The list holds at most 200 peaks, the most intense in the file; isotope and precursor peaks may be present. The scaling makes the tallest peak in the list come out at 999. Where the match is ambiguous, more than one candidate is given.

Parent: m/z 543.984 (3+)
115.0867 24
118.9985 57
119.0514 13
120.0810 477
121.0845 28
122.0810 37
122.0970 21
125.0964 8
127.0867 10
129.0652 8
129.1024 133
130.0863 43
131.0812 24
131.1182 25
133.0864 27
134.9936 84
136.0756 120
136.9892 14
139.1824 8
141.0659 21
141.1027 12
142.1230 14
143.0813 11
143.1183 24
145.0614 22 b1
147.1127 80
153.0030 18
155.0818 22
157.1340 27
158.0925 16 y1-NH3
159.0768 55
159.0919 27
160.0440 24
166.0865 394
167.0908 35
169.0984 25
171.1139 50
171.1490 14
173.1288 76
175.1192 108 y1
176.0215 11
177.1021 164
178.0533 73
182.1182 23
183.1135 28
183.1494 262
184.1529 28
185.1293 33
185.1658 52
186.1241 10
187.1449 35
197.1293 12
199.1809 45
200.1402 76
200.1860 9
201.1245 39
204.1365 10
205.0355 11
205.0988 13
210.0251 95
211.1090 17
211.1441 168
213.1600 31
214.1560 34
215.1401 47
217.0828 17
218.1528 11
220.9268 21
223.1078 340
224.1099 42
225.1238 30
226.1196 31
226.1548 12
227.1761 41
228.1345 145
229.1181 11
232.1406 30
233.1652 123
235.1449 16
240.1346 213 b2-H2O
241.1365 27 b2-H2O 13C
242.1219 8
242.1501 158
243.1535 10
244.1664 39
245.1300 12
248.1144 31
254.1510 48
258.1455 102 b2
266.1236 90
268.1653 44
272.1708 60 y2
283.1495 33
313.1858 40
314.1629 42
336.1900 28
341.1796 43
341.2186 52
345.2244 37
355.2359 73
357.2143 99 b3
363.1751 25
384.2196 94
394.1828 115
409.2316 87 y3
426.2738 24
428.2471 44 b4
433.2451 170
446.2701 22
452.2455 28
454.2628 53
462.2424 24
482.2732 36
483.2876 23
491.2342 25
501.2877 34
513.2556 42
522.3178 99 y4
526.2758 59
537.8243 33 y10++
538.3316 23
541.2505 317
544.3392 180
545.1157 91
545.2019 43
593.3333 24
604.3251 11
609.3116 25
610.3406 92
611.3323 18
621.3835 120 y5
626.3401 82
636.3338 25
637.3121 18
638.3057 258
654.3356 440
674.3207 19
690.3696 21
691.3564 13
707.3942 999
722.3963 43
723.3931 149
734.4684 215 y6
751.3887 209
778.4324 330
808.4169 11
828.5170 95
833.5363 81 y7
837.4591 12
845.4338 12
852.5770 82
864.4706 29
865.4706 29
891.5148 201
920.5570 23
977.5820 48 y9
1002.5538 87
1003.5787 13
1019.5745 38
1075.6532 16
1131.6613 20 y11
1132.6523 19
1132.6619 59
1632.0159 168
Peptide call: (carb)-TIVAAGPGSVLVIHPR
Probability correct: 40%
Runners-up: none
Observed mass: 1628.930 Da

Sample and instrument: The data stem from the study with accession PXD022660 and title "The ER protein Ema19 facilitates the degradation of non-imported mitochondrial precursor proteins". Species listed for the study: Chlamydomonas reinhardtii and Saccharomyces cerevisiae. Conditions of this sample: material: cell lysate; medium: full medium with 2% glucose; extract: GFP-Trap co-immunoprecipitation, on-bead tryptic digest. The digest was prepared with trypsin. MS/MS acquired on Q Exactive HF. Multiply charged fragments may be listed at their singly charged m/z, since the data were charge-deconvoluted.